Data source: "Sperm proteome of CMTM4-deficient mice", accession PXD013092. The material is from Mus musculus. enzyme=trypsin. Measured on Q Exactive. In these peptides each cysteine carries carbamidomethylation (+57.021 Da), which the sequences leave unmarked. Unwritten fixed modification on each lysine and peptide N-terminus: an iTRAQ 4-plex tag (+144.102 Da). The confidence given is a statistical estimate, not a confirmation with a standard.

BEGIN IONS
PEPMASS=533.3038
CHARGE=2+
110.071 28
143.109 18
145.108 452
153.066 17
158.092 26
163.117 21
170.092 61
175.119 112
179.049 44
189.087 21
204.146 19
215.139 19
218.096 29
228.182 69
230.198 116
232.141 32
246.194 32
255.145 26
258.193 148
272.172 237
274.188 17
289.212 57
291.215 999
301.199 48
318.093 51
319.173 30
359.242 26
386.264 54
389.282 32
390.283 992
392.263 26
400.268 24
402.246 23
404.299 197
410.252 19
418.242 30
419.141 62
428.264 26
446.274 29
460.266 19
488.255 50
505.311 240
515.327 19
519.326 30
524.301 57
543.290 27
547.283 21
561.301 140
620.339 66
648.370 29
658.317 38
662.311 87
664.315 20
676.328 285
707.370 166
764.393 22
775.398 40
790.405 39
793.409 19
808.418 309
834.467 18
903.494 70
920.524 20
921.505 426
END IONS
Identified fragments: y1 (291.22); y2 (390.28); whole tag (145.11); y6 (808.42); b5 (676.33); y3 (505.31); y5 (707.37); b1 (258.19); b4 (561.30); a1 (230.20); y4 (620.34); int. TSDD (419.14); parent-18(2+) (524.30); int. SDD (318.09); b6 (775.40); y6-18 (790.41); b5-18 (658.32); b3 (446.27); b4-18 (543.29); b2 (359.24); b3-18 (428.26); int. TS (189.09); y1-17 (274.19)
Proposed sequence: LTSDDVK (99%)
Chemical formula: C40[13C]6H80N10[15N]2O16 | Theoretical neutral mass: 1064.5957 Da | Error: -2.5 ppm | Cleavages seen: 6 of 6 | Protein: Small ribosomal subunit protein uS15 (Rps13, P62301) | Residues the ladder does not order: none